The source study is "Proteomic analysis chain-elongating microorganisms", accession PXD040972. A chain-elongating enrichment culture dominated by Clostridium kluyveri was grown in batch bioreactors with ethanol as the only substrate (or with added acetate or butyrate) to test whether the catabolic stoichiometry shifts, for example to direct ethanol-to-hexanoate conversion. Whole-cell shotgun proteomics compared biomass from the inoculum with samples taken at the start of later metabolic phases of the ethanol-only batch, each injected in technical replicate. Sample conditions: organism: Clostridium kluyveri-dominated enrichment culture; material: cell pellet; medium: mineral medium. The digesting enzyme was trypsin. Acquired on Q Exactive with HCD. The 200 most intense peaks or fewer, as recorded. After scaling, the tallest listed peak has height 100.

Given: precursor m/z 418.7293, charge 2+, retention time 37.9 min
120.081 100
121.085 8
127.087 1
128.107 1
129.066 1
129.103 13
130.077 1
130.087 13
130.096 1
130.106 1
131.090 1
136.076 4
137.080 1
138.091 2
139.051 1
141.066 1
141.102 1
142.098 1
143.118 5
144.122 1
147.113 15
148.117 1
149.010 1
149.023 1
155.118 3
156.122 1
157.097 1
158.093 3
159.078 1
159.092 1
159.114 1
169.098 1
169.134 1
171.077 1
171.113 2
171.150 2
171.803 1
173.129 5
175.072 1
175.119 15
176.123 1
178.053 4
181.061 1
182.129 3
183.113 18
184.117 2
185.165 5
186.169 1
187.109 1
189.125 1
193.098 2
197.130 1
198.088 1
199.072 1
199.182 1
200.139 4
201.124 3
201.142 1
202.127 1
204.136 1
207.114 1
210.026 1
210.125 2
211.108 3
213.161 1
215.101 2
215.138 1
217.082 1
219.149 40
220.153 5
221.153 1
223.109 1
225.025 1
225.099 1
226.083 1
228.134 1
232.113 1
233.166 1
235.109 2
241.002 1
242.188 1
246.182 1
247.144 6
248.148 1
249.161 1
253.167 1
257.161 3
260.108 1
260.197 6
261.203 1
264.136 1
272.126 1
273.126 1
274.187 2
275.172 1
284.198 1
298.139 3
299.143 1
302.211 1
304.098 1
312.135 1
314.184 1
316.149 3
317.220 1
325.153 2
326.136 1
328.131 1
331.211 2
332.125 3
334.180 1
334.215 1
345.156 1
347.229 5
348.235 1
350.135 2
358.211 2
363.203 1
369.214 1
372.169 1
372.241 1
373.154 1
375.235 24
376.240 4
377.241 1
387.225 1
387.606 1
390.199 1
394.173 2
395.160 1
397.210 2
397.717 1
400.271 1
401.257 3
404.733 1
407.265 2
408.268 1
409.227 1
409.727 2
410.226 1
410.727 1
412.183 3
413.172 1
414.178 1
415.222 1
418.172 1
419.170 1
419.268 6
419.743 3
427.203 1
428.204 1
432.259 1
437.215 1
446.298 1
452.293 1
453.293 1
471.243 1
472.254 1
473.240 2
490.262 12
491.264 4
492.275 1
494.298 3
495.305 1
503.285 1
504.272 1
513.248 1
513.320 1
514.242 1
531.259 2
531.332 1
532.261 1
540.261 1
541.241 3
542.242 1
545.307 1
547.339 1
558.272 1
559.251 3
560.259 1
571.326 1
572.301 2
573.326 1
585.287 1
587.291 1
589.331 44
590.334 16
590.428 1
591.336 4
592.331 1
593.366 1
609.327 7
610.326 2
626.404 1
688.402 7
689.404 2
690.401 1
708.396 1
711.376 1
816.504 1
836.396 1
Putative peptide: QVDSFLK, almost certain
Modifications: none
Elemental formula: C38H61N9O12
Theoretical neutral mass: 835.4440 Da
Error: +0.1 ppm
Backbone bonds with an ion: 6 of 6
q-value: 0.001
Observed mass: 835.444 Da
Fragment annotation:
| m/z | ion |
|---|---|
| 120.08 | immonium F |
| 121.09 | immonium F 13C |
| 129.10 | y1-H2O |
| 130.09 | y1-NH3 |
| 131.09 | y1-NH3 13C |
| 147.11 | y1 |
| 148.12 | y1 13C |
| 200.14 | a2 |
| 201.14 | a2 13C |
| 210.13 | b2-H2O |
| 211.11 | b2-NH3 |
| 228.13 | b2 |
| 242.19 | y2-H2O |
| 260.20 | y2 |
| 261.20 | y2 13C |
| 325.15 | b3-H2O |
| 326.14 | b3-NH3 |
| 332.13 | internal DSF-H2O |
| 350.14 | internal DSF |
| 407.27 | y3 |
| 408.27 | y3 13C |
| 409.73 | precursor-H2O++ |
| 410.23 | precursor-H2O++ 13C |
| 410.73 | precursor-H2O++ 13C2 |
| 412.18 | b4-H2O |
| 413.17 | b4-NH3 |
| 414.18 | b4-NH3 13C |
| 494.30 | y4 |
| 495.31 | y4 13C |
| 559.25 | b5-H2O |
| 560.26 | b5-H2O 13C |
| 609.33 | y5 |
| 610.33 | y5 13C |
| 708.40 | y6 |